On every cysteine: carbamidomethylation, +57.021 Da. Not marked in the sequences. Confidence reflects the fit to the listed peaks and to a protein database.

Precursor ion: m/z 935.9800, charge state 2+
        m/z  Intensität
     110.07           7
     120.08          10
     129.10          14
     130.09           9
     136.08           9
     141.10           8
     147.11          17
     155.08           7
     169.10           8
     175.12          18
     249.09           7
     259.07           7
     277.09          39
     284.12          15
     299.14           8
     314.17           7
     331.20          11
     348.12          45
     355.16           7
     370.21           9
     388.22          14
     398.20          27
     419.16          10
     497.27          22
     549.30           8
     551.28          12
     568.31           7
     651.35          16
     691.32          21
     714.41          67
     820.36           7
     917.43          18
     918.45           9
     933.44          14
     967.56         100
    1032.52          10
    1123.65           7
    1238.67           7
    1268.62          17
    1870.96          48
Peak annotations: [(129.10, "y1-H2O"), (130.09, "y1-NH3"), (147.11, "y1"), (155.08, "int PG"), (249.09, "a2"), (259.07, "b2-H2O"), (277.09, "b2"), (284.12, "b3-CH4SO"), (299.14, "int PSN"), (348.12, "b3"), (355.16, "b4-CH4SO"), (398.20, "int VPSN"), (419.16, "b4"), (497.27, "int PSNVV"), (568.31, "int PSNVVA"), (714.41, "y7"), (967.56, "y10"), (1123.65, "y12"), (1238.67, "y13"), (1870.96, "precursor")]
ID: M[Oxidation]EAATLDGVPGVPSNVVAK
Confidence: 90%
Modified residues: oxidation on M1
Theoretical neutral mass: 1869.9506 Da
Matched intensity: 67%
Bond coverage: 8 of 18
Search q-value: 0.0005
Measured neutral mass: 1869.945 Da
Order not fixed by the main ion series: M1-E2, T5-L6, G8-V9, P10-V12, P13-A18

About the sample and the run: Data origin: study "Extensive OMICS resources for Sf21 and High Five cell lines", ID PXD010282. The study covers Spodoptera frugiperda and Trichoplusia ni. Experimental condition: strain: Sf21; material: cells; extract: tryptic peptides, high pH reversed-phase prefractionated; method: MaxQuant Andromeda peak list, HCD FTMS. The proteins had been digested by trypsin. Charge deconvolution was applied to those fragments whose charge was readable.